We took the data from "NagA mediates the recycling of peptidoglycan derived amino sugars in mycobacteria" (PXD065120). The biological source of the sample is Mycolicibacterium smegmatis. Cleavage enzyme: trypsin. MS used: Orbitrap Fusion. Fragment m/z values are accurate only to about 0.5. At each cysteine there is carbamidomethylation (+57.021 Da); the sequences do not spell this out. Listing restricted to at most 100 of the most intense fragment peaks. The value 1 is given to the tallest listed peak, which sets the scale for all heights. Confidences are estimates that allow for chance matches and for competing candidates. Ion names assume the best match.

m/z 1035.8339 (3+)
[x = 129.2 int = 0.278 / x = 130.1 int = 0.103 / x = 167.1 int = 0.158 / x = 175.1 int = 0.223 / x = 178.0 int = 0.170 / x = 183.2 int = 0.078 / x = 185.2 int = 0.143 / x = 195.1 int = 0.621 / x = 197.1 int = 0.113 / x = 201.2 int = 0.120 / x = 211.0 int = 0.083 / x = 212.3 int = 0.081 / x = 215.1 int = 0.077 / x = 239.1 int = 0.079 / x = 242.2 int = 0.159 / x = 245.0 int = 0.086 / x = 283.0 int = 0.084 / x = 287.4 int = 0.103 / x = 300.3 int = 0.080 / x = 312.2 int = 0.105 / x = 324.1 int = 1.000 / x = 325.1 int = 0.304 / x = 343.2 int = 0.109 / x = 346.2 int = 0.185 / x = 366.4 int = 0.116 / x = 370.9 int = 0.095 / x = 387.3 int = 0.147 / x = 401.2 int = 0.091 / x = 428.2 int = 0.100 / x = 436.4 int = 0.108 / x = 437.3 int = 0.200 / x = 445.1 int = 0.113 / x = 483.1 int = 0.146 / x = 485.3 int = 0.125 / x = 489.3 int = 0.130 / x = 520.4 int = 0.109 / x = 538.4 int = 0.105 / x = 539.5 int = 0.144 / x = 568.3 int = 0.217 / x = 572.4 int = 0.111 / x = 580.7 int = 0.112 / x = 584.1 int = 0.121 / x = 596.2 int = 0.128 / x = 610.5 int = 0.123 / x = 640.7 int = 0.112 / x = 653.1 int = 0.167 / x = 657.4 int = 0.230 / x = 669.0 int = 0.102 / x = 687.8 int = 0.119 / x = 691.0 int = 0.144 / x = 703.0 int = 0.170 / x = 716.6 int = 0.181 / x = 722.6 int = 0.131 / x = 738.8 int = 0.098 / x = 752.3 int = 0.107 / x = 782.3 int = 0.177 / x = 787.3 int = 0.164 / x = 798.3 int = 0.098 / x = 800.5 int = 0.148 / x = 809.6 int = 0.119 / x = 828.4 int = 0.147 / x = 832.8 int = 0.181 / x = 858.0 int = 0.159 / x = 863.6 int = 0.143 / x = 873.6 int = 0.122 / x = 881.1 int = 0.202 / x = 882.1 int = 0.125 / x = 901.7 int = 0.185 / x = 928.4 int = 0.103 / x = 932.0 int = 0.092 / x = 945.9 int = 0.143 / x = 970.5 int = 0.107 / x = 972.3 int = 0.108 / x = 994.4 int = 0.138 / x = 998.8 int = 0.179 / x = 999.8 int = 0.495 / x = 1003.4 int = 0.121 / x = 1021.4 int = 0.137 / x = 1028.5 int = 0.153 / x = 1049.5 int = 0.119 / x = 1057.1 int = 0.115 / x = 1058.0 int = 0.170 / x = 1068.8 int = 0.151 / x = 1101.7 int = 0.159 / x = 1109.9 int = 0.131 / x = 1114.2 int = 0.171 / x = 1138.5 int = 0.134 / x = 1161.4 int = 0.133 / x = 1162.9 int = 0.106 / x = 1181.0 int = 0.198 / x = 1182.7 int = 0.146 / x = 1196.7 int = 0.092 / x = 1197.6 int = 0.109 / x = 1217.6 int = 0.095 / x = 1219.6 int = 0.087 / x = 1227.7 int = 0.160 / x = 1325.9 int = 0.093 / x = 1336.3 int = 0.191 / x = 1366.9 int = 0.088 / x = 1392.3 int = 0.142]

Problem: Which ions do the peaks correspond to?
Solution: 324.1 (b3); 195.1 (b2); 437.3 (b4); 346.2 (y3); 782.3 (b7); 242.2 (y4^2); 858.0 (y15^2); 167.1 (a2); 483.1 (y4); 994.4 (b9); 596.2 (y5); 1049.5 (y9-17); 970.5 (y17^2); 752.3 (y6)

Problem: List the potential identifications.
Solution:
#1 GHEITDEVIDGPQSAVFDEAENRLHAQK (99%)

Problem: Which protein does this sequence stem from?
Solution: Ornithine carbamoyltransferase (argF, A0QYS8), residues 270 to 297.